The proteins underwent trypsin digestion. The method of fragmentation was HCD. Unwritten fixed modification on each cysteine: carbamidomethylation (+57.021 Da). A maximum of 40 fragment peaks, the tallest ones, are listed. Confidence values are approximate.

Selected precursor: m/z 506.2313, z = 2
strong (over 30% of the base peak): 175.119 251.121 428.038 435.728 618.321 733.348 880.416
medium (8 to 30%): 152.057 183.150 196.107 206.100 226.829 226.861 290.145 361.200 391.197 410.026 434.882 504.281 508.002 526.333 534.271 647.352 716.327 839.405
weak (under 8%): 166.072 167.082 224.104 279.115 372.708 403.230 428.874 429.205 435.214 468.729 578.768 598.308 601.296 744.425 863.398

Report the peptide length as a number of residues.
8 amino acid residues.

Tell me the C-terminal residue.
Arginine (R).

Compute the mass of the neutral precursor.
Multiplying (m/z − 1.00728) by 2 gives a neutral mass of 1010.448 Da.

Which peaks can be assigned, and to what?
y(1) +R (175.119); y(2) +D (290.145); y(3) +T (391.197); y(4) +L (504.281); y(5) +N (618.321); y(6) +D (733.348); y(7) +F (880.416); b(2) +MF (279.115); y(5)-17 (601.296); y(6)-17 (716.327); y(7)-17 (863.398); a(2) (251.121)

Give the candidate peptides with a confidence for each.
MFDNLTDR - 0.99

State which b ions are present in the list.
b2.

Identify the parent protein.
Signal recognition particle protein (ffh, P0AGD9), residues 1 to 8.

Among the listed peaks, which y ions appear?
y1, y2, y3, y4, y5, y6 and y7.